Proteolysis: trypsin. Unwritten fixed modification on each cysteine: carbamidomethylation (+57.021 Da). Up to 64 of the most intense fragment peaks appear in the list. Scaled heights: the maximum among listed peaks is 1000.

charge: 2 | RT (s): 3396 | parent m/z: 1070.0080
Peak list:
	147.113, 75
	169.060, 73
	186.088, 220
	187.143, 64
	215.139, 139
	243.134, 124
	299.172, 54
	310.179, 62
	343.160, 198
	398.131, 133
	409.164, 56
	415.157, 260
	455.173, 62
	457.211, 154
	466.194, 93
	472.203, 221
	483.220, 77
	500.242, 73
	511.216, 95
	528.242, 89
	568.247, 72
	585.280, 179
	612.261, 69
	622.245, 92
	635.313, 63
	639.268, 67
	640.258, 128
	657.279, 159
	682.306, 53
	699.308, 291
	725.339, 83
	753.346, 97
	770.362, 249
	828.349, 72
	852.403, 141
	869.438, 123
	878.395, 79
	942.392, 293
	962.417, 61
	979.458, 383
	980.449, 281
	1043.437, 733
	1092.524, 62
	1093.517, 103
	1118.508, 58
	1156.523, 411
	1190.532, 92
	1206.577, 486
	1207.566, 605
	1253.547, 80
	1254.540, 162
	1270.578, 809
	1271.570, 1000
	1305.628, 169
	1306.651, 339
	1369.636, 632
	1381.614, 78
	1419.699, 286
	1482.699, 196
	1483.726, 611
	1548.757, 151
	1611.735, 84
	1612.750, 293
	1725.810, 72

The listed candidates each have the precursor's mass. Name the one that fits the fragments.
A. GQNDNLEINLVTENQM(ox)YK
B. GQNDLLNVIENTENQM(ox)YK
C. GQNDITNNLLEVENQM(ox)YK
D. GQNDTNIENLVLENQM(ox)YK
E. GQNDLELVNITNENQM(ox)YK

E, peptide GQNDLELVNITNENQM(ox)YK.

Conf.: 99%
Assignments: [(147.113, "y1"), (310.179, "y2"), (457.211, "y3"), (585.280, "y4"), (699.308, "y5"), (828.349, "y6"), (942.392, "y7"), (1043.437, "y8"), (1156.523, "y9"), (1270.578, "y10"), (1369.636, "y11"), (1482.699, "y12"), (186.088, "b2"), (415.157, "b4"), (528.242, "b5"), (657.279, "b6"), (770.362, "b7"), (869.438, "b8"), (568.247, "y4-NH3"), (635.313, "y5-CH4SO"), (878.395, "y7-CH4SO"), (1092.524, "y9-CH4SO"), (1206.577, "y10-CH4SO"), (1253.547, "y10-NH3"), (169.060, "b2-NH3"), (398.131, "b4-NH3"), (511.216, "b5-NH3"), (639.268, "b6-H2O"), (640.258, "b6-NH3"), (753.346, "b7-NH3"), (852.403, "b8-NH3"), (500.242, "a5"), (187.143, "IT-CO internal"), (215.139, "IT internal"), (243.134, "LE internal"), (343.160, "NDL internal"), (472.203, "NDLE internal")]